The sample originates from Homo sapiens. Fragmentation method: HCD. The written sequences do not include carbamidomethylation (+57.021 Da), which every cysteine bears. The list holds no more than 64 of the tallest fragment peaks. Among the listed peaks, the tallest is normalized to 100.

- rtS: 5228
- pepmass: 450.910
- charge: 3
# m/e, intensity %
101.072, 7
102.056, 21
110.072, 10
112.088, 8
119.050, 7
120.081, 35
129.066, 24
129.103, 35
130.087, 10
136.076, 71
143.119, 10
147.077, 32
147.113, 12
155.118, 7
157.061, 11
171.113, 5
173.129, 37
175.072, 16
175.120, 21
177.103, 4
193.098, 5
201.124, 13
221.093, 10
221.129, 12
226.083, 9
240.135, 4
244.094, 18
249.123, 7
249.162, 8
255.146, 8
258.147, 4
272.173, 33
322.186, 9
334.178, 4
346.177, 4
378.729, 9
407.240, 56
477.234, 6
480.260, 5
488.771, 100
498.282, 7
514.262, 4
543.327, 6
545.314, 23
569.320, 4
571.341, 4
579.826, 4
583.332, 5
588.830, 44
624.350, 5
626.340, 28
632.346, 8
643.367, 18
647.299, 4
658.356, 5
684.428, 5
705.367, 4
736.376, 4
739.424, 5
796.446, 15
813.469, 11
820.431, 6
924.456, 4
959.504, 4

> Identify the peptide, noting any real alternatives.
- SSSLYGLGASRPR: 99%

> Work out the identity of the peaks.
y1 = 175.120; y2 = 272.173; y6 = 643.367; y6²⁺ = 322.186; y7²⁺ = 378.729; y8 = 813.469; y8²⁺ = 407.240; y9²⁺ = 488.771; y10²⁺ = 545.314; y11²⁺ = 588.830; y12²⁺ = 632.346; b2 = 175.072; y2-NH3 = 255.146; y4-NH3 = 498.282; y5-NH3 = 569.320; y6-NH3 = 626.340; y7-NH3 = 739.424; y8-NH3 = 796.446; y9-NH3 = 959.504; y9-NH3²⁺ = 480.260; y11-H2O²⁺ = 579.826; b2-H2O = 157.061; b3-H2O = 244.094; a2 = 147.077; internal-GA-CO = 101.072; internal-GA = 129.066; internal-GL-CO = 143.119; internal-GL = 171.113; internal-SL-CO = 173.129; internal-YG-CO = 193.098; internal-SL = 201.124; internal-YG = 221.093; internal-LYG = 334.178; immonium R-NH3 = 112.088; immonium Y = 136.076

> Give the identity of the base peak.
The peak at m/z 488.771 belongs to y9²⁺, i.e. the last 9 residues (YGLGASRPR), charge 2+.

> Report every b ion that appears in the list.
b2.

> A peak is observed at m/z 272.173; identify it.
The signal at m/z 272.173 corresponds to y2, namely the last 2 residues (PR), charge 1+.

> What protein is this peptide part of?
Keratin, type II cytoskeletal 7 (KRT7, P08729), residues 36 to 48.